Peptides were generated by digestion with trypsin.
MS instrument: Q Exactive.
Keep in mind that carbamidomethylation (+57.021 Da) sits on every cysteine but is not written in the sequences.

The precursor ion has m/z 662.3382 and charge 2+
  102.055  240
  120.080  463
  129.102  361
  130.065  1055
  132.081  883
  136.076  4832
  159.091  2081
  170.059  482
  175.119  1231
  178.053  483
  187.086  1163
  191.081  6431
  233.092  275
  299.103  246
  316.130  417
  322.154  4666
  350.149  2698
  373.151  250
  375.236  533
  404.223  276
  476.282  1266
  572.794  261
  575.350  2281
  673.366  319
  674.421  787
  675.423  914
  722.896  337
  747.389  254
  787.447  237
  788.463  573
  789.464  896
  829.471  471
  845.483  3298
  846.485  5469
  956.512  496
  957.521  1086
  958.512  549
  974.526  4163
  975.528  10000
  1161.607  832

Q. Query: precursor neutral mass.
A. The m/z less the proton mass (1.00728), all multiplied by 2, is 1322.662 Da.

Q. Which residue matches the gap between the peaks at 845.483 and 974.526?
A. The gap is 129.043, which matches glutamate (E), residue mass 129.043.

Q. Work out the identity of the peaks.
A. 102.06: Imm-E; 136.08: Imm-Y; 159.09: Imm-W; 175.12: y1; 316.13: int(WE); 322.15: a2; 350.15: b2; 373.15: int(WEG); 375.24: y3; 476.28: y4; 575.35: y5; 674.42: y6; 788.46: y7; 845.48: y8; 956.51: y9-H2O; 974.53: y9

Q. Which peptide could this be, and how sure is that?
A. {"YWEGNVVTSLR": 0.99}

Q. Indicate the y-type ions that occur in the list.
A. y1, y3, y4, y5, y6, y7, y8 and y9.

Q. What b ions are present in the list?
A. b2.

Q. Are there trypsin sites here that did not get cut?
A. No missed sites.